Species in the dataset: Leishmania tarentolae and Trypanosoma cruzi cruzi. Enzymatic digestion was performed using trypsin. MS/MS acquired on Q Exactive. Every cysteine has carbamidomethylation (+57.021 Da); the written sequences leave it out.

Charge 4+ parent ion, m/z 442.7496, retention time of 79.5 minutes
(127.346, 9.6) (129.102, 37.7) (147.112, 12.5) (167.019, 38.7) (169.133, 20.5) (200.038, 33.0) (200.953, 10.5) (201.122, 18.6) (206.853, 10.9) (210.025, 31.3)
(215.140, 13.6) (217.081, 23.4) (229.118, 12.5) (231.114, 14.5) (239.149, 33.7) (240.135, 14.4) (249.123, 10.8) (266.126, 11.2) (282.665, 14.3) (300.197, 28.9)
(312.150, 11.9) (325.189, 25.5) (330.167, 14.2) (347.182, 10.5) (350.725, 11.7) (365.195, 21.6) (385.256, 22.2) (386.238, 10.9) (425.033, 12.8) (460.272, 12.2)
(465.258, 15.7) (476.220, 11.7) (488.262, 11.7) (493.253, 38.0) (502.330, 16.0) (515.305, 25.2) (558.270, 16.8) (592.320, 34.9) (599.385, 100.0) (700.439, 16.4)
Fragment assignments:
| m/z | ion |
|---|---|
| 599.385 | y5 |
| 493.253 | b5 |
| 129.102 | y1-H2O |
| 592.320 | b6 |
| 300.197 | y5²⁺ |
| 325.189 | internal-PVQ |
| 515.305 | y9²⁺ |
| 217.081 | internal-TD |
| 385.256 | y3-H2O |
| 365.195 | b3 |
| 201.122 | internal-DL-CO |
| 700.439 | y6 |
| 502.330 | y4 |
| 465.258 | a5 |
| 231.114 | internal-FT-H2O |
| 330.167 | internal-TDL |
| 215.140 | internal-LT |
| 147.112 | y1 |
| 229.118 | internal-DL |
| 350.725 | y6²⁺ |
| 476.220 | b5-NH3 |
| 266.126 | internal-HGA |
| 386.238 | y3-NH3 |
| 249.123 | internal-FT |
| 347.182 | b3-H2O |
Proposed sequence: NLHGAVFTDLTPVQKK - 99%
Elemental formula: C80H130N22O23
Mass error: +0.8 ppm
Share of listed intensity explained: 66%
Bonds covered: 8 of 15
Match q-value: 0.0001
Neutral mass: 1766.969 Da
Residues whose order the peaks leave open: N1-H3, G4-A5, T8-L10, V13-K15